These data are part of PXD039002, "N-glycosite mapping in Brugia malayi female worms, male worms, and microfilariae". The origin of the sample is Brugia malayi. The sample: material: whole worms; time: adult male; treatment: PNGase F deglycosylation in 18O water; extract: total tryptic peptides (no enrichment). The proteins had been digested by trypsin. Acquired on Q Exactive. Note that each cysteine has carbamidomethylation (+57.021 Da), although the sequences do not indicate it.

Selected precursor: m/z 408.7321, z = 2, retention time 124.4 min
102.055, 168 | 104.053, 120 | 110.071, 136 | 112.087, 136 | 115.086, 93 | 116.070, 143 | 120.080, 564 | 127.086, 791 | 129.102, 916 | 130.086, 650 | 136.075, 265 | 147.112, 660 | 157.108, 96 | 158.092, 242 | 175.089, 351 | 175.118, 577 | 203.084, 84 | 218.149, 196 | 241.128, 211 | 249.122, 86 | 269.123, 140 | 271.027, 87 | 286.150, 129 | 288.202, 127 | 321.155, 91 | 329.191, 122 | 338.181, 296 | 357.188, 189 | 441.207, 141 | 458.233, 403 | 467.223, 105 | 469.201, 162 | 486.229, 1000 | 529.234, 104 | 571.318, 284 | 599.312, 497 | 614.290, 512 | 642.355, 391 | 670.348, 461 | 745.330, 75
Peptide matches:
#1 REAELAK (99%)
PTMs: none | Chemical formula: C34H61N11O12 | Calculated mass: 815.4501 Da | Share of listed intensity explained: 55% | Backbone bonds with an ion: 5 of 6 | Order not fixed by the main ion series: R1-E2
Fragment assignments: [(147.112, "y1 +K"), (218.149, "y2 +A"), (286.150, "b2 +RE"), (357.188, "b3 +A"), (486.229, "b4 +E"), (599.312, "b5 +L"), (670.348, "b6 +A"), (129.102, "y1-H2O"), (130.086, "y1-NH3"), (269.123, "b2-NH3"), (469.201, "b4-NH3"), (329.191, "a3"), (458.233, "a4"), (571.318, "a5"), (642.355, "a6"), (102.055, "imm. E"), (112.087, "imm. R-NH3")]